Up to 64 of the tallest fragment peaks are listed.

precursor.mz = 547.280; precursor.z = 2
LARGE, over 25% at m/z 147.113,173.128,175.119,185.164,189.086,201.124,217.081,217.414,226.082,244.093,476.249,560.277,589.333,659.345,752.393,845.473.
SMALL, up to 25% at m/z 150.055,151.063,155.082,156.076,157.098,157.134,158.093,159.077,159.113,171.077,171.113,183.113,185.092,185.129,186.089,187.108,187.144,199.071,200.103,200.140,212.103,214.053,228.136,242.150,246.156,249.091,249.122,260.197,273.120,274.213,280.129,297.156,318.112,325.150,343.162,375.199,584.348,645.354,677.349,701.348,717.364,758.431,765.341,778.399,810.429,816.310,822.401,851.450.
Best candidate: TM(ox)SINAAELK
Posterior probability: 0.90
Modified residues: oxidation on M2
Formula: C45H80N12O17S
Monoisotopic mass: 1092.5485 Da
Intensity explained: 13%
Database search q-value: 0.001
Source protein: Protein virilizer homolog (VIRMA, Q69YN4)
Position in protein: 1430-1439
Measured neutral mass: 1092.545 Da
Order taken from the database: T1-M2, N5-E8
Fragment ions: 147.113 [y(1)+], 185.092 [b(2)-CH4SO+], 249.091 [b(2)+], 260.197 [y(2)+], 318.112 [b(3)-H2O+], 645.354 [y(6)+], 758.431 [y(7)+], 845.473 [y(8)+]

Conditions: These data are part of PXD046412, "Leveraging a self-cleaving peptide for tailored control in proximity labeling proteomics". The sample is from Homo sapiens. Recorded for this sample: material: cells; extract: streptavidin pull-down of biotinylated proteins. Digestion protease: trypsin. The spectra were recorded on Q Exactive HF. The software merged each recognised isotope cluster into one peak at charge 1.